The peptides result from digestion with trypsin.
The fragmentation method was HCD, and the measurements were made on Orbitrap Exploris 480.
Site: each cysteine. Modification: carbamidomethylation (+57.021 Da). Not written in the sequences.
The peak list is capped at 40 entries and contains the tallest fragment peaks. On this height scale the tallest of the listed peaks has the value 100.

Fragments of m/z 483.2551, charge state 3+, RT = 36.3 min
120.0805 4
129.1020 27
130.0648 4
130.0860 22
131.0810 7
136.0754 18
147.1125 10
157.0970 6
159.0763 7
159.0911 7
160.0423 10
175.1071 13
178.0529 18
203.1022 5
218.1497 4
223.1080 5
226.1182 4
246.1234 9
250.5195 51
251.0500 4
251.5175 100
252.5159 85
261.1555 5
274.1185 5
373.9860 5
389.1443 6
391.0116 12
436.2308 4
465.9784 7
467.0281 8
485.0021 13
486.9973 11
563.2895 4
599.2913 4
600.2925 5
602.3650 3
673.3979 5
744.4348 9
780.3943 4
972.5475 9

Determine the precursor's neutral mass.
Result 1446.743 Da; calc: (m/z − 1.00728) × 3.

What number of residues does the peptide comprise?
Residue count: 13.

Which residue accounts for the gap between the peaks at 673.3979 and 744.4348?
They sit 71.0369 apart, and that matches alanine (A) (residue mass 71.0371).

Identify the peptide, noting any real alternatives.
TTSWDLANNKVAK, probability 99%

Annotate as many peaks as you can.
y1-H2O = 129.10, y1-NH3 = 130.09, y1 = 147.11, Imm-W = 159.09, a2 = 175.11, b2 = 203.10, y2 = 218.15, y6 = 673.40, y7 = 744.43, y9 = 972.55

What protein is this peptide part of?
Lectin (LE1, P05046, Glycine max), residues 183 to 195.

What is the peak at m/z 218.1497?
m/z 218.1497: y2, the last 2 residues (AK), charge 1+.

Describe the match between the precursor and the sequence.
m/z (calc) = 483.2562; error = -2.2 ppm.

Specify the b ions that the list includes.
b2.